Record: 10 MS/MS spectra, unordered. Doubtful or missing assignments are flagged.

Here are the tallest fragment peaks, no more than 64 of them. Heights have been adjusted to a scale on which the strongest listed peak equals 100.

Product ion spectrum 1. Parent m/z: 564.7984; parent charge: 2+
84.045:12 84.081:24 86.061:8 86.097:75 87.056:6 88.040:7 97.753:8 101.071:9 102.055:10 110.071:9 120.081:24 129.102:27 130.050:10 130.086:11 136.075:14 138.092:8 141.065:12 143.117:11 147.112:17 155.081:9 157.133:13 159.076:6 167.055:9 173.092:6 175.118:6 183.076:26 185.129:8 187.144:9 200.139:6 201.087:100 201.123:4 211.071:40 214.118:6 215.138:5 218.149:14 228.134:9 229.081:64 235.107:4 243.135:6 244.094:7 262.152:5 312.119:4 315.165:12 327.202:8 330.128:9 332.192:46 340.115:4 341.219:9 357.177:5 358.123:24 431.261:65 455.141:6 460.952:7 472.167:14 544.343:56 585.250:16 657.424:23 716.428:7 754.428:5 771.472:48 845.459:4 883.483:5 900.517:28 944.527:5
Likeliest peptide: (ac)-DAENLIVNAK
Reliability: 0.80
Fragment annotation: 147.11 [y1]; 218.15 [y2]; 332.19 [y3]; 431.26 [y4]; 544.34 [y5]; 657.42 [y6]; 771.47 [y7]; 900.52 [y8]; 229.08 [b2]; 358.12 [b3]; 472.17 [b4]; 585.25 [b5]; 129.10 [y1-H2O]; 130.09 [y1-NH3]; 200.14 [y2-H2O]; 201.12 [y2-NH3]; 315.17 [y3-NH3]; 883.48 [y8-NH3]; 211.07 [b2-H2O]; 340.12 [b3-H2O]; 455.14 [b4-NH3]; 130.05 [a1]; 201.09 [a2]; 330.13 [a3]; 214.12 [internal VN]; 228.13 [internal NL]; 244.09 [internal EN]; 327.20 [internal IVN]; 341.22 [internal NLI]; 357.18 [internal ENL]; 84.05 [immonium E-H2O]; 84.08 [immonium K-NH3]; 86.10 [immonium L/I]; 87.06 [immonium N]; 88.04 [immonium D]; 102.06 [immonium E]

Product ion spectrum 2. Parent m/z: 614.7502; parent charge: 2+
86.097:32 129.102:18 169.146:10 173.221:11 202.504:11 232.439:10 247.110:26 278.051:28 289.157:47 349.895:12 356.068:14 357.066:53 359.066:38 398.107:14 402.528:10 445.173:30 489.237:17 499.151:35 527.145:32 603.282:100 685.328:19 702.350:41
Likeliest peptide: VM[+15.9949]C[+45.9877]EVNAENR isolated at M+2
Reliability: 0.55
Fragment annotation: 289.16 [y2]; 489.24 [y4]; 603.28 [y5]; 702.35 [y6]; 247.11 [b2]; 685.33 [y6-NH3]

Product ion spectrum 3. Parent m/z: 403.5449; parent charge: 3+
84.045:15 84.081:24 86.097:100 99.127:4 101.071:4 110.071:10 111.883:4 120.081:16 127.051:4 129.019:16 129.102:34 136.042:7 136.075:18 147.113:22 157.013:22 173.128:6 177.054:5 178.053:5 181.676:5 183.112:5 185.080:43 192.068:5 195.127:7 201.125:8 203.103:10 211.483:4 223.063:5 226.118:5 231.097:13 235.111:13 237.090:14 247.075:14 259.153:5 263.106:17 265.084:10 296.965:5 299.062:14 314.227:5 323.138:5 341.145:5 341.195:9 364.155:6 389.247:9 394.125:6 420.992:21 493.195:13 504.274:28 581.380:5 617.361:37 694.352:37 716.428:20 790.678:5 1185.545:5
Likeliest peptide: VM(diox)TEVLDNKK
Reliability: 0.90
Mass error: +0.9 ppm
Backbone bonds with an ion: 7 of 9
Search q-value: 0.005
Fragment annotation: 147.11 [y1]; 389.25 [y3]; 195.13 [y3++]; 504.27 [y4]; 617.36 [y5]; 716.43 [y6]; 263.11 [b2]; 364.16 [b3]; 493.20 [b4]; 129.10 [y1-H2O]; 235.11 [a2]; 394.13 [internal M(diox)TE]; 84.05 [immonium E-H2O]; 84.08 [immonium K-NH3]; 86.10 [immonium L/I]

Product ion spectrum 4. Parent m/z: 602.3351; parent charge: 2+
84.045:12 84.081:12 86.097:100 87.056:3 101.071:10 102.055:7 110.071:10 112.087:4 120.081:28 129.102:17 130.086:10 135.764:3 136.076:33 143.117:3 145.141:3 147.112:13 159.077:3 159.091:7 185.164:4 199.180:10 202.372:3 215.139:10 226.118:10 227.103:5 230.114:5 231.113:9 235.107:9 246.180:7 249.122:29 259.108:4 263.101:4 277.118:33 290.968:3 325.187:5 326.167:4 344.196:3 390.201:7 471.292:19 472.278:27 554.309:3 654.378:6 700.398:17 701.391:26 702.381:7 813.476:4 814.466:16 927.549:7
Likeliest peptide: EFLITQ(deam)PQVK
Reliability: 0.55
Also possible: EFLITQPQ(deam)VK 0.40
Fragment annotation under the best match: 147.11 [y1]; 246.18 [y2]; 471.29 [y4]; 814.47 [y7]; 927.55 [y8]; 277.12 [b2]; 390.20 [b3]; 129.10 [y1-H2O]; 130.09 [y1-NH3]; 259.11 [b2-H2O]; 102.06 [a1]; 249.12 [a2]; 215.14 [internal IT]; 226.12 [internal PQ]; 227.10 [internal Q(deam)P]; 325.19 [internal PQV]; 84.05 [immonium E-H2O]; 84.08 [immonium K-NH3]; 86.10 [immonium L/I]; 101.07 [immonium Q]; 120.08 [immonium F]

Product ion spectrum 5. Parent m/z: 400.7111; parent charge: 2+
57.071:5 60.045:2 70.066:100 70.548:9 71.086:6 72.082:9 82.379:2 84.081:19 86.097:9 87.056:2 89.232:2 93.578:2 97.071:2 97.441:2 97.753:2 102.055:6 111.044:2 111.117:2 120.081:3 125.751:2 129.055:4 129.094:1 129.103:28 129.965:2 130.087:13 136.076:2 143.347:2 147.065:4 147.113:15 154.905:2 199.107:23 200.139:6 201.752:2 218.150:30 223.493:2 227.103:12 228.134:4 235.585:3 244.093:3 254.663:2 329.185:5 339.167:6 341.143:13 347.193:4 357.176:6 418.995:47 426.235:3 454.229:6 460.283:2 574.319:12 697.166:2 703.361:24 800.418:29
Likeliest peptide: PENLEAK
Reliability: 0.99
Mass error: +0.1 ppm
Backbone bonds with an ion: 6 of 6
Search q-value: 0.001
Fragment annotation: 147.11 [y1]; 218.15 [y2]; 347.19 [y3]; 574.32 [y5]; 703.36 [y6]; 227.10 [b2]; 341.14 [b3]; 454.23 [b4]; 129.10 [y1-H2O]; 130.09 [y1-NH3]; 200.14 [y2-H2O]; 329.19 [y3-H2O]; 199.11 [a2]; 426.24 [a4]; 800.42 [p]; 228.13 [internal NL]; 244.09 [internal EN]; 339.17 [internal ENL-H2O]; 357.18 [internal ENL]; 70.07 [immonium P]; 84.08 [immonium K-NH3]; 86.10 [immonium L/I]; 87.06 [immonium N]; 102.06 [immonium E]

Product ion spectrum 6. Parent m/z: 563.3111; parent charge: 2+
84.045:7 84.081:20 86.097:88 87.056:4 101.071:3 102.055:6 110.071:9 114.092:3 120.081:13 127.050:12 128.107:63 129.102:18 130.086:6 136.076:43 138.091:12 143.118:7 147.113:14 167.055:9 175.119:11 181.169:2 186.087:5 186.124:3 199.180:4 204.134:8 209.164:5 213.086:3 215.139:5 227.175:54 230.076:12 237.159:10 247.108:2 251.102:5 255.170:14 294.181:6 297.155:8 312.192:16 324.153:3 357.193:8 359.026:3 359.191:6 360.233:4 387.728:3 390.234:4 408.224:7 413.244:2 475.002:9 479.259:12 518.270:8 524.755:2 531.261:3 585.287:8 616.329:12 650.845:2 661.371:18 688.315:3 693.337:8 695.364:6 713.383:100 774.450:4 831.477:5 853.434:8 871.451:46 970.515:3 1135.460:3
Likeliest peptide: (ac)-LVGTPPESVGK
Reliability: 0.70
Fragment annotation: 147.11 [y1]; 204.13 [y2]; 390.23 [y4]; 616.33 [y6]; 713.38 [y7]; 357.19 [y7++]; 871.45 [y9]; 970.52 [y10]; 255.17 [b2]; 312.19 [b3]; 129.10 [y1-H2O]; 130.09 [y1-NH3]; 186.12 [y2-H2O]; 853.43 [y9-H2O]; 237.16 [b2-H2O]; 294.18 [b3-H2O]; 128.11 [a1]; 227.18 [a2]; 324.15 [internal PPE]; 84.05 [immonium E-H2O]; 84.08 [immonium K-NH3]; 86.10 [immonium L/I]; 102.06 [immonium E]

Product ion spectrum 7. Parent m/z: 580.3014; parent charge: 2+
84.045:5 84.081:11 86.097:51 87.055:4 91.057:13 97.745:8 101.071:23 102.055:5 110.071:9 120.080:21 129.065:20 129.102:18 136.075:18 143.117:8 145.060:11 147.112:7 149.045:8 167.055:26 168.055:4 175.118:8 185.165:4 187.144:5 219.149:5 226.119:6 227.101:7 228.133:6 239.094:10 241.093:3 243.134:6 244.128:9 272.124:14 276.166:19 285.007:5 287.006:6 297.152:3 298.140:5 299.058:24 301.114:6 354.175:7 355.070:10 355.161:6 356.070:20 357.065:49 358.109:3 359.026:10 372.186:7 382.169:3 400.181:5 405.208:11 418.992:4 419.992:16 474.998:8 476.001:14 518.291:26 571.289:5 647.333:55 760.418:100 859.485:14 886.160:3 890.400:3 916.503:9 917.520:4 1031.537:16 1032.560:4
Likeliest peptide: GAN(deam)GVIEIETR
Reliability: 0.99
Mass error: +0.2 ppm
Backbone bonds with an ion: 9 of 10
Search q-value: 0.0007
Fragment annotation: 175.12 [y1]; 276.17 [y2]; 405.21 [y3]; 518.29 [y4]; 647.33 [y5]; 760.42 [y6]; 859.49 [y7]; 916.50 [y8]; 1031.54 [y9]; 129.07 [b2]; 301.11 [b4]; 400.18 [b5]; 382.17 [b5-H2O]; 101.07 [a2]; 372.19 [a5]; 571.29 [p-H2O++]; 243.13 [internal IE]; 272.12 [internal N(deam)GV]; 84.05 [immonium E-H2O]; 86.10 [immonium L/I]; 102.06 [immonium E]

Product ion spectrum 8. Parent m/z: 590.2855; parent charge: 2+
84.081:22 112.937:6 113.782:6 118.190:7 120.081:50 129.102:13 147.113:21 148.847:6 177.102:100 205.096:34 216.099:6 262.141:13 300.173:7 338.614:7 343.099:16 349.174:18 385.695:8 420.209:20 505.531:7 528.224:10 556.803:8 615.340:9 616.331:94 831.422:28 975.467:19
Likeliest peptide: GFGSSQPVASN(deam)K
Reliability: 0.99
Mass error: -0.3 ppm
Backbone bonds with an ion: 7 of 11
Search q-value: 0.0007
Fragment annotation: 147.11 [y1]; 262.14 [y2]; 349.17 [y3]; 420.21 [y4]; 616.33 [y6]; 831.42 [y8]; 975.47 [y10]; 205.10 [b2]; 129.10 [y1-H2O]; 177.10 [a2]; 216.10 [internal SQ]; 84.08 [immonium K-NH3]; 120.08 [immonium F]

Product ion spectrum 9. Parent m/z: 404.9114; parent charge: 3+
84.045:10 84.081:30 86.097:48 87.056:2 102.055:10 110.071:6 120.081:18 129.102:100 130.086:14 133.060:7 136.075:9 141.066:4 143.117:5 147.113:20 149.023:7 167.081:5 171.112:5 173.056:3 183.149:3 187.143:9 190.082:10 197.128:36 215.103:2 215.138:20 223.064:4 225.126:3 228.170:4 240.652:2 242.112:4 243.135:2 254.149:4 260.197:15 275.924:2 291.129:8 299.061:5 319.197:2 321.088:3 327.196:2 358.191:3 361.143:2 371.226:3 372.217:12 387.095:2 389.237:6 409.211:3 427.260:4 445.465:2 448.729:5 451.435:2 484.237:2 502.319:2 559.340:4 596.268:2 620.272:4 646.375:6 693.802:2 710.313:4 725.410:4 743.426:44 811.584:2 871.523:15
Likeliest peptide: ELVKPSGLELK
Reliability: 0.99
Mass error: -0.1 ppm
Backbone bonds with an ion: 9 of 10
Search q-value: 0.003
Fragment annotation: 147.11 [y1]; 260.20 [y2]; 389.24 [y3]; 502.32 [y4]; 559.34 [y5]; 646.38 [y6]; 743.43 [y7]; 372.22 [y7++]; 871.52 [y8]; 243.14 [b2]; 129.10 [y1-H2O]; 130.09 [y1-NH3]; 371.23 [y3-H2O]; 725.41 [y7-H2O]; 427.26 [y8-H2O++]; 225.13 [b2-H2O]; 102.06 [a1]; 215.14 [a2]; 143.12 [internal GL-CO]; 171.11 [internal GL]; 228.17 [internal VK]; 242.11 [internal PSG]; 484.24 [internal PSGLE]; 84.05 [immonium E-H2O]; 84.08 [immonium K-NH3]; 86.10 [immonium L/I]

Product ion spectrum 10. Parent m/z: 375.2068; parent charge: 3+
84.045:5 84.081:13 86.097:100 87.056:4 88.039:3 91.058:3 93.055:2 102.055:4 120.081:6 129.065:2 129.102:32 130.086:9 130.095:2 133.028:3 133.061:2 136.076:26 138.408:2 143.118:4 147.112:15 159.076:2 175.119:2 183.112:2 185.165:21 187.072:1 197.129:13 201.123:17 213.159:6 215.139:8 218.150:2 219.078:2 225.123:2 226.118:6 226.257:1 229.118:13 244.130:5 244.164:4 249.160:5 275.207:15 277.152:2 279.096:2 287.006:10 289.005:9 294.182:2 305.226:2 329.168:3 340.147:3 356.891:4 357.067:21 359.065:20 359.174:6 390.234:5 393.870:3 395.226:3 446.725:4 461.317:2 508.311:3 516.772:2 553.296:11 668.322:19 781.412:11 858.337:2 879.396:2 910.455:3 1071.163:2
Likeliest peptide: IVEIDYDKK isolated at M+1
Reliability: 0.99
Backbone bonds with an ion: 7 of 8
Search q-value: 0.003
Fragment annotation: 147.11 [y1]; 275.21 [y2]; 390.23 [y3]; 553.30 [y4]; 277.15 [y4++]; 668.32 [y5]; 781.41 [y6]; 910.46 [y7]; 213.16 [b2]; 129.10 [y1-H2O]; 130.09 [y1-NH3]; 446.73 [y7-H2O++]; 185.17 [a2]; 201.12 [internal VE-CO]; 229.12 [internal VE]; 244.13 [internal DK]; 279.10 [internal DY]; 84.05 [immonium E-H2O]; 84.08 [immonium K-NH3]; 86.10 [immonium L/I]; 88.04 [immonium D]; 102.06 [immonium E]; 136.08 [immonium Y]

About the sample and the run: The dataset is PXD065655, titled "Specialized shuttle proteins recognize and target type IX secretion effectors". Sample: Flavobacterium johnsoniae. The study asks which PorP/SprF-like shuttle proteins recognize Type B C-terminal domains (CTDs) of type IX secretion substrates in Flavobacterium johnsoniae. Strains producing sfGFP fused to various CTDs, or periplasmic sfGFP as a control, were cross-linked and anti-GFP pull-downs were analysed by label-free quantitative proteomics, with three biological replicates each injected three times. Protease used: trypsin. Mass spectrometer: Q Exactive Plus. Note that fragments of known charge are reported as if singly charged.